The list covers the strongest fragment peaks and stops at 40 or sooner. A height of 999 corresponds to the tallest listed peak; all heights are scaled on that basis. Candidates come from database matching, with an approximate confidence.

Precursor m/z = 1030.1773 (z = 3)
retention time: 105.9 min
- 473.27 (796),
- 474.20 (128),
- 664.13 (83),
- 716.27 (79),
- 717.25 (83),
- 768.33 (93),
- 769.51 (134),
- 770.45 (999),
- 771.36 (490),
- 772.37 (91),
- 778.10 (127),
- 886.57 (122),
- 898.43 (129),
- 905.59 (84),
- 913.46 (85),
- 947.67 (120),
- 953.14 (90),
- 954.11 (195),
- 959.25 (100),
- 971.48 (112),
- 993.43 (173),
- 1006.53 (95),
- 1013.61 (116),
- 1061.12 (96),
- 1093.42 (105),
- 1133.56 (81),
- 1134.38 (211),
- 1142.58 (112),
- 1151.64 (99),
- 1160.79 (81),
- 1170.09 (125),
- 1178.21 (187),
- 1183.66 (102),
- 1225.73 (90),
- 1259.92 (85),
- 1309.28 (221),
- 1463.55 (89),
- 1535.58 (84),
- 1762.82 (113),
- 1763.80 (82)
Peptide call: VLSAVTYAVDDEEAAEVNANEQPEAPK(tmt) [0.90]
Modified residues: a TMT 6/10/11-plex tag on K27
Elemental formula: C130[13C]4H211N32[15N]O50
Error: +0.4 ppm
Matched intensity: 58%
Protein: Consortin (CNST, Q6PJW8)
Position in protein: 141-167
Organism: Homo sapiens
Precursor neutral mass: 3087.510 Da
Peak identities:
- y2, 473.27
- y5, 770.45
- y6, 898.43
- y12++, 778.10
- y15++, 913.46
- y18++, 1093.42
- y19++, 1142.58
- y20++, 1178.21
- y21++, 1259.92
- b14, 1463.55
- b15++, 768.33
- b17, 1762.82
- y19-H2O++, 1133.56
- b7-H2O, 716.27
- y2 isotope, 474.20
- y5 isotope, 771.36
- b17 isotope, 1763.80

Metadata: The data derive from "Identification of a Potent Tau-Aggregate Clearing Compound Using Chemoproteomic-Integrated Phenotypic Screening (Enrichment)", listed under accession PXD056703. Sample from Homo sapiens. Conditions of this sample: strain: SH-SY5Y; material: cell lysate; extract: streptavidin enrichment of probe-labelled proteins. Protein digestion was performed with trypsin. Instrument used: Orbitrap Fusion Lumos. Fragmentation used: CID. The fragment scans are low resolution (about ±0.5 m/z).